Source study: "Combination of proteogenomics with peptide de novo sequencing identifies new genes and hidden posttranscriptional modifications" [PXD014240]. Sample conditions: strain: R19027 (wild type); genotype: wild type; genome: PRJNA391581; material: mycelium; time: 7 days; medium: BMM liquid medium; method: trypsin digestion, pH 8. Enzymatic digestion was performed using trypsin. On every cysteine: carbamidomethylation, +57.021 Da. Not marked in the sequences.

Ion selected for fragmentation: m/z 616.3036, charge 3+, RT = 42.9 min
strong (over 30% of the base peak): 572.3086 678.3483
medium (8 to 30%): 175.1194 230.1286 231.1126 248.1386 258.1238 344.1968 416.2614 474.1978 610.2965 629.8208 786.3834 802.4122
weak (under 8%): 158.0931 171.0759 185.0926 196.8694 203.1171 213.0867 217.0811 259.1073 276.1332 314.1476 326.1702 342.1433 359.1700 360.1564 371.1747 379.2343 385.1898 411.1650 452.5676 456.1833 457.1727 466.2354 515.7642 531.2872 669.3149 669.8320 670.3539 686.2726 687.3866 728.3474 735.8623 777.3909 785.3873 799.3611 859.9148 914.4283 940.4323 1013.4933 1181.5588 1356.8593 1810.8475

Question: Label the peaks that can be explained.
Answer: 175.1194 y1, 416.2614 y3, 531.2872 y4, 687.3866 y5, 344.1968 y5^2+, 802.4122 y6, 466.2354 y7^2+, 515.7642 y8^2+, 572.3086 y9^2+, 629.8208 y10^2+, 678.3483 y11^2+, 735.8623 y12^2+, 786.3834 y13^2+, 859.9148 y14^2+, 276.1332 b2, 158.0931 y1-NH3, 670.3539 y5-NH3, 785.3873 y6-NH3, 914.4283 y7-NH3, 1013.4933 y8-NH3, 669.8320 y11-NH3^2+, 258.1238 b2-H2O, 259.1073 b2-NH3, 359.1700 b3-H2O, 360.1564 b3-NH3, 474.1978 b4-H2O, 686.2726 b6-H2O, 799.3611 b7-H2O, 248.1386 a2, 610.2965 parent-H2O^3+, 185.0926 internal DP-CO, 213.0867 internal DP, 217.0811 internal TD, 326.1702 internal PDL

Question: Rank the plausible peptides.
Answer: QFTDPDLVEDRDQLR
Estimated confidence: 99%
Also possible: none found

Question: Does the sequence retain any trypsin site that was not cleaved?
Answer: 1 missed, following R11.